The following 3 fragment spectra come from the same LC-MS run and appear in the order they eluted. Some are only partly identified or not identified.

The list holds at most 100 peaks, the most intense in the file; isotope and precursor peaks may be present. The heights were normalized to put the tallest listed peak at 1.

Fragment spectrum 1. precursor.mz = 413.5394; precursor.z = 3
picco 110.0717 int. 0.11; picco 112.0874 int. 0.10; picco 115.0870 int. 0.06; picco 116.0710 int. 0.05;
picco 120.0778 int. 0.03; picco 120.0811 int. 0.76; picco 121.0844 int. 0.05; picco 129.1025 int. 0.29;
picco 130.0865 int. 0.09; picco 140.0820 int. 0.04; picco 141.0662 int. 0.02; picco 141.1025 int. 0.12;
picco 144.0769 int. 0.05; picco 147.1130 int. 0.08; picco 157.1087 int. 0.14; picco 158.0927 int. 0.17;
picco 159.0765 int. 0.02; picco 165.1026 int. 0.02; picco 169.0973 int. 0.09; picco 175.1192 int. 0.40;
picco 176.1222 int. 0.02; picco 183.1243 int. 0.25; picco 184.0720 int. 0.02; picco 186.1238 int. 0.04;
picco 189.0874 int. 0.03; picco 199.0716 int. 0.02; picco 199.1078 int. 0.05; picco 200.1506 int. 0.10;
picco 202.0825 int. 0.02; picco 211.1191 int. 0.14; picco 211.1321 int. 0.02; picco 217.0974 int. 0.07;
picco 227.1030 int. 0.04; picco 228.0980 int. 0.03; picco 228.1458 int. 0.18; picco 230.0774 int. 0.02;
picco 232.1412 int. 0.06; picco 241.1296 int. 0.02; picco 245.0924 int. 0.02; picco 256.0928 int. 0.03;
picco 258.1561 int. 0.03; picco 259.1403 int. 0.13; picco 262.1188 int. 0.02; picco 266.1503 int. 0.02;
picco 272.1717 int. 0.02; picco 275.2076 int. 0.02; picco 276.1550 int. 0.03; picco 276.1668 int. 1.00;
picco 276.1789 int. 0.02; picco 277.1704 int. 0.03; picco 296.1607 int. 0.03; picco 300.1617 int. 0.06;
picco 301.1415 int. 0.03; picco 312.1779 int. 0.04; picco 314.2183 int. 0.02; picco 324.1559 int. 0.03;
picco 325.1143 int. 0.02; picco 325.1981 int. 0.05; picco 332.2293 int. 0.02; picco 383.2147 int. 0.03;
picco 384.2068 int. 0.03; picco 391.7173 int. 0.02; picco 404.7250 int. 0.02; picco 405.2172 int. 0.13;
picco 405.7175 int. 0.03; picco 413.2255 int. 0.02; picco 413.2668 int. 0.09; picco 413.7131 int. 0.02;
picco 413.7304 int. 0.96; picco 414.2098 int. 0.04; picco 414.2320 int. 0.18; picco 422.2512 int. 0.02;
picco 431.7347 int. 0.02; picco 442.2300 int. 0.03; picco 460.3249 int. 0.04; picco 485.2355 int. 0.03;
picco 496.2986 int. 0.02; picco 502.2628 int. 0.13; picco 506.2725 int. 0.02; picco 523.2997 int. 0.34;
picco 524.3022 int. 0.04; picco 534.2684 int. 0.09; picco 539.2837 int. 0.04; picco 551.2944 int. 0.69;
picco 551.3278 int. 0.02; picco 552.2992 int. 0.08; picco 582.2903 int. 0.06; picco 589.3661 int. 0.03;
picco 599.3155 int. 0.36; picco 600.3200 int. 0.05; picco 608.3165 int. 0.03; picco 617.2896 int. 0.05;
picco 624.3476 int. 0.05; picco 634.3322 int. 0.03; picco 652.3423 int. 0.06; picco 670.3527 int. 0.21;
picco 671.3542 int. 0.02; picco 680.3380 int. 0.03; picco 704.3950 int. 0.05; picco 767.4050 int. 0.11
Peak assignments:
147.1130 → y1
332.2293 → y2
460.3249 → y3
589.3661 → y4
704.3950 → y5
431.7347 → y7(2+)
262.1188 → b2
129.1025 → y1-18
130.0865 → y1-17
314.2183 → y2-18
245.0924 → b2-17
120.0811 → imm F
121.0844 → imm F M+1
Putative peptide: FNDGTDEKK(+57.02)K
Confidence in the match: 0.35
Competing matches: FNDGTDEK(+57.02)KK, 0.05; another sequence or form, 0.60
The fragments leave the site open.
Precursor neutral mass: 1237.596 Da

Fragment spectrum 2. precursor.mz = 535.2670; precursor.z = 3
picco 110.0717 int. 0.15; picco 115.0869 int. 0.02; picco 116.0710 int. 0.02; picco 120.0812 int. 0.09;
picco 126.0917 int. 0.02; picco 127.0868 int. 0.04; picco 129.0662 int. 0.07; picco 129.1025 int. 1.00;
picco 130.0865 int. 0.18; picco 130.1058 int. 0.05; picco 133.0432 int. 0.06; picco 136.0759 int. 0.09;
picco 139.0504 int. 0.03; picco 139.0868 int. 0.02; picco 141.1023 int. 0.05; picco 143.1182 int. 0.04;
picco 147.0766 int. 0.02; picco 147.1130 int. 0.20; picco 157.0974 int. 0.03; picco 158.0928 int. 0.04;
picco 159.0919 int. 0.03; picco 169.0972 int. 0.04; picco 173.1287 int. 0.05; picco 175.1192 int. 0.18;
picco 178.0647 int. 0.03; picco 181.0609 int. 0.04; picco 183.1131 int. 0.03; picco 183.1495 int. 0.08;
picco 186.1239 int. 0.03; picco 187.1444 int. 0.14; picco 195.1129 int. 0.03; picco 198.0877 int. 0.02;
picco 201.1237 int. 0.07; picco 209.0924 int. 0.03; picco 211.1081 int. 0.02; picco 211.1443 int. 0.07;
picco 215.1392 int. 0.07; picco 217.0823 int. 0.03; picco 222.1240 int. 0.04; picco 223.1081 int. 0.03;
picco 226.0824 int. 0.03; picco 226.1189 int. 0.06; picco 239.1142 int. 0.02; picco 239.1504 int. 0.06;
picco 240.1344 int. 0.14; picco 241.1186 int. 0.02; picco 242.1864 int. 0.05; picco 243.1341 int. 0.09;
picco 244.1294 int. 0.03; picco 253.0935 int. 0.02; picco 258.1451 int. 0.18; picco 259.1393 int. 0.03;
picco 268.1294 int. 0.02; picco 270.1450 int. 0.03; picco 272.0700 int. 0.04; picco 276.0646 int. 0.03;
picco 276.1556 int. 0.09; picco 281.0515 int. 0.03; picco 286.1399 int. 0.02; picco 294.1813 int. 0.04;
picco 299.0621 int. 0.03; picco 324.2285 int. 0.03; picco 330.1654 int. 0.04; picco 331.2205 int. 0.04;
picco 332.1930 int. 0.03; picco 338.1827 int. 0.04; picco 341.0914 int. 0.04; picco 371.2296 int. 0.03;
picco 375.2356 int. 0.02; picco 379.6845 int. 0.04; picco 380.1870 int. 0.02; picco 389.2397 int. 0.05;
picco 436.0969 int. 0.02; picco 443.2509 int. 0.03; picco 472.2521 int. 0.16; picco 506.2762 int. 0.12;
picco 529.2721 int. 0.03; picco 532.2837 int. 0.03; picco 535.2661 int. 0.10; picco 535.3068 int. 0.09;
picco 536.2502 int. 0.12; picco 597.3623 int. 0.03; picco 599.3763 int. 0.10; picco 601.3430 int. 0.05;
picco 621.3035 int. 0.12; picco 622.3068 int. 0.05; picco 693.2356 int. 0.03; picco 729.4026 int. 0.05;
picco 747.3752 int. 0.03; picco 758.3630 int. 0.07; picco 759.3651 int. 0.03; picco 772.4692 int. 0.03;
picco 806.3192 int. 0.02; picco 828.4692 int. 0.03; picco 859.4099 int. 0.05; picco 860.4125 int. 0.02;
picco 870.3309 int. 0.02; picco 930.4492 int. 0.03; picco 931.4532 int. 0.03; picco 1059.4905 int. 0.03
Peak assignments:
175.1192 → y1
375.2356 → y3
506.2762 → y4
621.3035 → y5
758.3630 → y6
379.6845 → y6(2+)
859.4099 → y7
930.4492 → y8
1059.4905 → y9
258.1451 → b2
158.0928 → y1-17
259.1393 → y2-17
240.1344 → b2-18
241.1186 → b2-17
535.2661 → precursor(3+)
330.1654 → SLE internal
110.0717 → imm H
380.1870 → y6(2+) M+1
622.3068 → y5 M+1
759.3651 → y6 M+1
860.4125 → y7 M+1
931.4532 → y8 M+1
Putative peptide: Q(+0.98)KSSLEATHDMVTR
Confidence in the match: 0.45
Competing matches: QKSSLEATHDMVTR isolated at M+1, 0.40
The extra dalton could be deamidation or an isotope peak.
Precursor neutral mass: 1602.779 Da

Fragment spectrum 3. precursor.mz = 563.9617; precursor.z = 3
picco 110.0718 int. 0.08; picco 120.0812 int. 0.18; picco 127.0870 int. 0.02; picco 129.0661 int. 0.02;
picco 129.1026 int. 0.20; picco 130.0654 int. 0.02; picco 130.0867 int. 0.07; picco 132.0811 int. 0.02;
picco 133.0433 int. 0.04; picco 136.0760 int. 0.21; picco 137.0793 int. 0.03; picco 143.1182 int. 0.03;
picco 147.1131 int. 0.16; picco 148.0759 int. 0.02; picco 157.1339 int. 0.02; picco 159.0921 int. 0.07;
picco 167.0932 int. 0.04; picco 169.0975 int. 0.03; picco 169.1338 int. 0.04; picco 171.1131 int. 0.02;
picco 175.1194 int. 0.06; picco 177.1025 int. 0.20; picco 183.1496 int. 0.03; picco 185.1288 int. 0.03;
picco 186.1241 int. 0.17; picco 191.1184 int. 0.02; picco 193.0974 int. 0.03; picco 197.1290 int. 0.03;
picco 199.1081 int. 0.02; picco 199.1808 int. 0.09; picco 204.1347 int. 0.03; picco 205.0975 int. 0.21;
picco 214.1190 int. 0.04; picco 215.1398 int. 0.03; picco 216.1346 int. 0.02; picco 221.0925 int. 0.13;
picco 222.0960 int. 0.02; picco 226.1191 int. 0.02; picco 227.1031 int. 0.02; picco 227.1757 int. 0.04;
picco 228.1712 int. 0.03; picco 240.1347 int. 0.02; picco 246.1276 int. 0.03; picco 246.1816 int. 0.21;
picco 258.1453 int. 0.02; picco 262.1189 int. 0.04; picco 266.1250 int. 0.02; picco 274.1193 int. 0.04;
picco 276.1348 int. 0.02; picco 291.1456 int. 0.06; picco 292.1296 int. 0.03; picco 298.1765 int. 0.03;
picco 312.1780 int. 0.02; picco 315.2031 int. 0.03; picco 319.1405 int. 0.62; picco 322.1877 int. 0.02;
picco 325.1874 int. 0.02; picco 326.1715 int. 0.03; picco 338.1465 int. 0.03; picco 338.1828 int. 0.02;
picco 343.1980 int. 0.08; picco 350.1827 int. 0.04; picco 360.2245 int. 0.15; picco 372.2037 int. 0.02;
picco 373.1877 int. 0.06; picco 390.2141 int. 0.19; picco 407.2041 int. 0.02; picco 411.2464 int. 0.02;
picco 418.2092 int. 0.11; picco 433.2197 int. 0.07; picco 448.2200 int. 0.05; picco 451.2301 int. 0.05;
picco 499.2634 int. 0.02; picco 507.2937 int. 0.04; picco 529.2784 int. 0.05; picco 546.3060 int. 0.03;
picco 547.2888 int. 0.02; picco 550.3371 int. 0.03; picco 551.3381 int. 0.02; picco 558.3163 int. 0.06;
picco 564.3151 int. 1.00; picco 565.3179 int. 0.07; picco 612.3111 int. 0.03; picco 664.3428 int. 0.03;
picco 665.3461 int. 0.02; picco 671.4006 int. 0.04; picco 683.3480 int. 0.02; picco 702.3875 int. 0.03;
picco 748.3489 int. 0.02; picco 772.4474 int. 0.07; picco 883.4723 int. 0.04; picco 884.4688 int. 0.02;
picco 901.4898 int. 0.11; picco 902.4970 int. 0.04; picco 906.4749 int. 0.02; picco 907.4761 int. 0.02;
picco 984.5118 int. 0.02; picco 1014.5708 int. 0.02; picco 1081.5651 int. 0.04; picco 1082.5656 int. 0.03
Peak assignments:
147.1131 → y1
204.1347 → y2
612.3111 → y5
683.3480 → y6
883.4723 → y8
984.5118 → y9
1081.5651 → y10
221.0925 → b2
292.1296 → b3
129.1026 → y1-18
130.0867 → y1-17
186.1241 → y2-18
274.1193 → b3-18
193.0974 → a2
110.0718 → imm H
120.0812 → imm F
136.0760 → imm Y
137.0793 → imm Y M+1
222.0960 → b2 M+1
884.4688 → y8 M+1
1082.5656 → y10 M+1
Putative peptide: YGAFGLPTTVAH(+57.02)VDGK
Confidence in the match: 0.65
Competing matches: YGAFGLPTTVAHVD(+57.02)GK, 0.05; another sequence or form, 0.30
The fragments leave the site open.
Precursor neutral mass: 1688.863 Da

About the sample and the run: The sample derives from Mus musculus. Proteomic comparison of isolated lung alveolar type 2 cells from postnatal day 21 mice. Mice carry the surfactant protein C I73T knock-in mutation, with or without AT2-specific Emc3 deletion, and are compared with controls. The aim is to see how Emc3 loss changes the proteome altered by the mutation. Sample conditions: strain: C57BL/6J; material: isolated lung alveolar type 2 cells; genotype: wild type (WT/CreERT). The protease here was trypsin. Instrument: Q Exactive HF (fragmentation by HCD).